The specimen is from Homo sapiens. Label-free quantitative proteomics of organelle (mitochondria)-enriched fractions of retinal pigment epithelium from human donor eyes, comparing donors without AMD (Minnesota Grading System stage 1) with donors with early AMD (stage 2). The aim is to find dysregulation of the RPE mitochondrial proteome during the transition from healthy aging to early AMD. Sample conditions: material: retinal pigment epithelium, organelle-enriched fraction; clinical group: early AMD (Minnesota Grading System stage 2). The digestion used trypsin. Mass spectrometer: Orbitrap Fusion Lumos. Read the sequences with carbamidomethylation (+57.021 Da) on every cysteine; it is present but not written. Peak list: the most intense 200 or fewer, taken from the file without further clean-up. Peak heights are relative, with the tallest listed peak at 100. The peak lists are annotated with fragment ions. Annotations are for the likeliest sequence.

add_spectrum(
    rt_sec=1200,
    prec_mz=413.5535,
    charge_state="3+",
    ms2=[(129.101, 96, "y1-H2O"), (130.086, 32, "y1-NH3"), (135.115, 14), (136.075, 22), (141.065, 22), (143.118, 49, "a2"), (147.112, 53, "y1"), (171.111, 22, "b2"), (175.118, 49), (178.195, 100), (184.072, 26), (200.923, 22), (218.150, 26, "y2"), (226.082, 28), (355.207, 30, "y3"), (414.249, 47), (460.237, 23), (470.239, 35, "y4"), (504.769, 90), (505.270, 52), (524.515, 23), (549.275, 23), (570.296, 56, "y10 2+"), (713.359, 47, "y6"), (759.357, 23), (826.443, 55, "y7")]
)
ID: VANQLDKDHAK
Probability correct: 0.99
Modifications: none
Monoisotopic mass: 1237.6415 Da
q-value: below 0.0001
Protein's organism: Homo sapiens
Observed mass: 1237.639 Da